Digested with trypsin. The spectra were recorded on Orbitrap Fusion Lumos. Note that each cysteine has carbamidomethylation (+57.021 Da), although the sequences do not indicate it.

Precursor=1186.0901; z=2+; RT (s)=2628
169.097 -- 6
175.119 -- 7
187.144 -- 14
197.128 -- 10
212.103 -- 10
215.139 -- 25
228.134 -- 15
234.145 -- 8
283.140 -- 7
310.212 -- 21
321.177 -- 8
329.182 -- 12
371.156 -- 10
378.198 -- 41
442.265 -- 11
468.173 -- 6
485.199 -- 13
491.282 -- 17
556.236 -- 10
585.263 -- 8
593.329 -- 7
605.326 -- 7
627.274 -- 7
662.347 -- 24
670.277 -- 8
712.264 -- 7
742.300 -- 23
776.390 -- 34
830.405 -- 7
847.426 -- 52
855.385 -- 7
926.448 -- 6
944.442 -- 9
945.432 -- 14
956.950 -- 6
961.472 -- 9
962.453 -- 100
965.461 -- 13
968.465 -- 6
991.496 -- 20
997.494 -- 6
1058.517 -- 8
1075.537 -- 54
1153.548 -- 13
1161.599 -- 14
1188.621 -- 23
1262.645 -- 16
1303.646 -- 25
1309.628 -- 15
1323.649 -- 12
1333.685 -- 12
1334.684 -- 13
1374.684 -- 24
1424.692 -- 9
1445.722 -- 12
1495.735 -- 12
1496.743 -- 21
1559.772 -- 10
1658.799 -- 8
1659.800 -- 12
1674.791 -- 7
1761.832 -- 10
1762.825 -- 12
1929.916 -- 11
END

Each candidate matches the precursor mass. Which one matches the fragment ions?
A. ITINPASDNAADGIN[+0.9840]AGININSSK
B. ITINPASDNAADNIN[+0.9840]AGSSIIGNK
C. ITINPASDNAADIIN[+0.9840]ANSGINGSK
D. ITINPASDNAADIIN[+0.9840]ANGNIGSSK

Answer: D

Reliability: firm
Annotation: 234.15 y2; 321.18 y3; 378.20 y4; 491.28 y5; 605.33 y6; 662.35 y7; 776.39 y8; 847.43 y9; 962.45 y10; 1075.54 y11; 1188.62 y12; 1303.65 y13; 1374.68 y14; 1445.72 y15; 1559.77 y16; 1674.79 y17; 1761.83 y18; 1929.92 y20; 965.46 y20++; 215.14 b2; 442.27 b4; 997.49 b10; 830.41 y9-NH3; 944.44 y10-H2O; 945.43 y10-NH3; 1058.52 y11-NH3; 956.95 y20-NH3++; 197.13 b2-H2O; 310.21 b3-H2O; 593.33 b6-NH3; 187.14 a2; 169.10 int PA; 212.10 int NP; 228.13 int IN; 283.14 int NPA; 329.18 int TIN; 371.16 int PASD; 485.20 int PASDN; 556.24 int PASDNA; 1762.83 y18 13C